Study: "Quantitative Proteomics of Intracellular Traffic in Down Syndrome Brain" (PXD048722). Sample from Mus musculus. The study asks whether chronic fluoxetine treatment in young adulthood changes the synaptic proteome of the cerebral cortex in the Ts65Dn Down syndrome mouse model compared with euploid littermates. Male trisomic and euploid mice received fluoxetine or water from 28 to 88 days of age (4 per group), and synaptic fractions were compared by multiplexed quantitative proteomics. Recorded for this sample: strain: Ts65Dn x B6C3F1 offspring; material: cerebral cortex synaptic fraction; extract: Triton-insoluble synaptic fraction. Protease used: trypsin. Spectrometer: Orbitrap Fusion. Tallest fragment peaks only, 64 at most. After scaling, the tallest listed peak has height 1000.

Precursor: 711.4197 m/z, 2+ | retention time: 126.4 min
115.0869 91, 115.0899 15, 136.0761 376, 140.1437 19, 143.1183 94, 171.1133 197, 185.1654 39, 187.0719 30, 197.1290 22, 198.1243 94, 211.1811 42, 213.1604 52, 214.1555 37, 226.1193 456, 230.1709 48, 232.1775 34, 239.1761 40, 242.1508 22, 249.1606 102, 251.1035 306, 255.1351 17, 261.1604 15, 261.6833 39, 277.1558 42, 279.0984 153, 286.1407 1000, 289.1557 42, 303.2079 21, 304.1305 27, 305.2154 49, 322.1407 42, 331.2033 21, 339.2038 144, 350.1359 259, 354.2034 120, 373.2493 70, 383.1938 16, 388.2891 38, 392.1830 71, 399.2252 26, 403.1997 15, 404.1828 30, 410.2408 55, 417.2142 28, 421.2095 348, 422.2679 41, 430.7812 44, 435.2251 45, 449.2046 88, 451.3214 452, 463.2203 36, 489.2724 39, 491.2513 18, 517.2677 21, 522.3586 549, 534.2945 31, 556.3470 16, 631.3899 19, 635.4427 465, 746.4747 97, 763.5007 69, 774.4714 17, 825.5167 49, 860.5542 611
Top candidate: VADYIPQLAK[TMTpro]
Probability: 0.99
Other possibilities: nothing close
PTMs: a TMTpro tag on K10
Formula: C60[13C]7H109N13[15N]2O18
Precursor mass error: -0.1 ppm
Explained intensity: 84%
Protein match: Glutaminase kidney isoform, mitochondrial (Gls, D3Z7P3)
Precursor neutral mass: 1420.825 Da
Stretches of unproven order: V1-A2
Ions assigned:
ion	m/z
y1	451.3214
y2	522.3586
y3	635.4427
y4	763.5007
y5	860.5542
y5 2+	430.7812
b2	171.1133
b3	286.1407
b4	449.2046
y4-NH3	746.4747
y5-NH3 2+	422.2679
a2	143.1183
a4	421.2095
int(AD)	187.0719
int(PQ-CO)	198.1243
int(QL-CO)	214.1555
int(PQ)	226.1193
int(QL)	242.1508
int(YI-CO)	249.1606
int(DY-CO)	251.1035
int(YI)	277.1558
int(DY)	279.0984
int(IPQ)	339.2038
int(ADY)	350.1359
int(DYI)	392.1830
int(PQLA)	410.2408
int(ADYI)	463.2203
immonium Y	136.0761
tag ion	305.2154